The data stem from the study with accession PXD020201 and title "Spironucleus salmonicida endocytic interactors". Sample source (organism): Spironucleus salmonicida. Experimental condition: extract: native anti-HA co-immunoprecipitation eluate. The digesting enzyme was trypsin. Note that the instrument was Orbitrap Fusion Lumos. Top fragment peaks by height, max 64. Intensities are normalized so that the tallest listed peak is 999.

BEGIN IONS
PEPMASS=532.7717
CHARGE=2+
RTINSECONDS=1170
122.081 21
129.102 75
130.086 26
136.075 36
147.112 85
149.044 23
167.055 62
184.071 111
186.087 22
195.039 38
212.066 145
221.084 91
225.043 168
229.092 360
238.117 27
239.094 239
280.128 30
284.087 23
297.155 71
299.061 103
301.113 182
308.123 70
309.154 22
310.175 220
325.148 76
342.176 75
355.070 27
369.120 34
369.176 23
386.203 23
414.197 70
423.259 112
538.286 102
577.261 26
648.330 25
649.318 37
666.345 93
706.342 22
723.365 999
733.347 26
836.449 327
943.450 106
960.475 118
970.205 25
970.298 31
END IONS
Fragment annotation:
m/z 147.112: y1
m/z 310.175: y2
m/z 423.259: y3
m/z 538.286: y4
m/z 666.345: y5
m/z 723.365: y6
m/z 836.449: y7
m/z 229.092: b2
m/z 342.176: b3
m/z 129.102: y1-H2O
m/z 130.086: y1-NH3
m/z 648.330: y5-H2O
m/z 649.318: y5-NH3
m/z 706.342: y6-NH3
m/z 212.066: b2-NH3
m/z 325.148: b3-NH3
m/z 186.087: int. GQ
m/z 301.113: int. GQD
m/z 414.197: int. IGQD
m/z 136.075: imm Y
Proposed peptides:
- NNIGQDIYK (prob. 0.99)
Modified residues: none
Formula: C46H73N13O16
Monoisotopic mass: 1063.5298 Da
Matched intensity: 67%
Bond coverage: 7 of 8
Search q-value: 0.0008
Neutral mass: 1063.529 Da
Order not fixed by the main ion series: none